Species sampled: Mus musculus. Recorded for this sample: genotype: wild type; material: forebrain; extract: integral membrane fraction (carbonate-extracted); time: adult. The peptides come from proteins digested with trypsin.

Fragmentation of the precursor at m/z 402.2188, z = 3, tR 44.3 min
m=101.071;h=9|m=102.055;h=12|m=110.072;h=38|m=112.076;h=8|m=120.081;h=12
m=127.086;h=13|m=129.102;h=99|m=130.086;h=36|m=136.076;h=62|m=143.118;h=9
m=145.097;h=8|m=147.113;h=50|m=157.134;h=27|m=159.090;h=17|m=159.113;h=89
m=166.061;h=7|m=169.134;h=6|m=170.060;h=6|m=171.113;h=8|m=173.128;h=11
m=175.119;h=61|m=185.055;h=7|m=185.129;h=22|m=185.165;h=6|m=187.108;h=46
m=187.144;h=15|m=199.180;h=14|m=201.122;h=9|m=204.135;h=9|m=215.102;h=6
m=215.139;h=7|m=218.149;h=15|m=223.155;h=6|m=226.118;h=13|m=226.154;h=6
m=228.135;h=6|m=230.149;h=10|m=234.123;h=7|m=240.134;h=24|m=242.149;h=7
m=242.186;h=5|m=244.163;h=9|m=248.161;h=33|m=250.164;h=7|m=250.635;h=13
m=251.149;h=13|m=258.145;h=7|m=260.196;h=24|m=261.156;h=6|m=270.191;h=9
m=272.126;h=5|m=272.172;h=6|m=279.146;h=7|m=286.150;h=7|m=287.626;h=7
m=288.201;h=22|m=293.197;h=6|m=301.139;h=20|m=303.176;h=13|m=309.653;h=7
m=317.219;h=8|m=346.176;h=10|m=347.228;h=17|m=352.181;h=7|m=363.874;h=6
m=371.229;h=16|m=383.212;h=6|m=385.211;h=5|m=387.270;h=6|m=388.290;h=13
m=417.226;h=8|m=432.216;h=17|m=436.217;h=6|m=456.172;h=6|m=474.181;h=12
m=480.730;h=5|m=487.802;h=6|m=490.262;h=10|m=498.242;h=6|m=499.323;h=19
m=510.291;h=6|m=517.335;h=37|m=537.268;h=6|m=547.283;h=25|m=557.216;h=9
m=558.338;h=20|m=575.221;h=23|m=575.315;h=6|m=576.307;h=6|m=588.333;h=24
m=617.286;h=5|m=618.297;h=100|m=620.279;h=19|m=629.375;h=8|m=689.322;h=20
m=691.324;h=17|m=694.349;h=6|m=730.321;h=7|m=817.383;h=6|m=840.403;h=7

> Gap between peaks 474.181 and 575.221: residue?
The gap amounts to 101.040; the matching residue is threonine (T) at residue mass 101.048.

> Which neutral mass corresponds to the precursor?
1203.635 Da, where the mass equals 3 times (m/z − 1.00728).

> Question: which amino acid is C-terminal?
Lysine, K.

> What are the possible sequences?
DDKDTIEKLK 99%

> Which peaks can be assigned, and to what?
| m/z | ion |
|---|---|
| 102.055 | imm E |
| 129.102 | y_1-H2O |
| 130.086 | y_1-NH3 |
| 147.113 | y_1 |
| 242.186 | y_2-H2O |
| 250.164 | y_4-H2O 2+ |
| 260.196 | y_2 |
| 363.874 | y_9 3+ |
| 388.290 | y_3 |
| 456.172 | b_4-H2O |
| 474.181 | b_4 |
| 487.802 | y_8 2+ |
| 499.323 | y_4-H2O |
| 517.335 | y_4 |
| 557.216 | b_5-H2O |
| 575.221 | b_5 |